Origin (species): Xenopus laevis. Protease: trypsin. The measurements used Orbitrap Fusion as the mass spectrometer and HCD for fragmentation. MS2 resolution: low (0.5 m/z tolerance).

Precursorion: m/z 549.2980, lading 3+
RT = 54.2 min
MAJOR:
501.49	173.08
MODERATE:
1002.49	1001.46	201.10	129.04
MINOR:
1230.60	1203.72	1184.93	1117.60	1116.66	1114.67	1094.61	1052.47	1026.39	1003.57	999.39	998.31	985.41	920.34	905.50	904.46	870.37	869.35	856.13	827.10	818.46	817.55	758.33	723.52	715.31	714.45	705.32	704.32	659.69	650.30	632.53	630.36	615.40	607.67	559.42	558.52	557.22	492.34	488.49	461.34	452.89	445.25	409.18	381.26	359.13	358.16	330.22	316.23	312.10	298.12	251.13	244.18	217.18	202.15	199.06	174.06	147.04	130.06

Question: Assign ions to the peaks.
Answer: 147.04 y1; 244.18 y2; 358.16 y3; 557.22 y5; 704.32 y6; 817.55 y7; 409.18 y7^2; 904.46 y8; 452.89 y8^2; 1001.46 y9; 501.49 y9^2; 1116.66 y10; 558.52 y10^2; 615.40 y11^2; 723.52 y13^2; 201.10 b2; 330.22 b3; 129.04 y1-H2O; 312.10 b3-H2O; 173.08 a2; 705.32 y6 isotope; 905.50 y8 isotope; 1002.49 y9 isotope; 1117.60 y10 isotope

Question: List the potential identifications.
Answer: SLESLDPSLFAKNPK (confident, 99%)

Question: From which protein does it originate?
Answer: Matrin-type domain-containing protein (XELAEV_18012497mg, A0A974DN69), residues 338 to 352 (other genes whose proteins hold it: 3).

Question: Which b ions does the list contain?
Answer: b2 and b3.

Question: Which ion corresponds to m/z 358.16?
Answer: The annotation at m/z 358.16 is y3, which stands for the last 3 residues (NPK), charge 1+.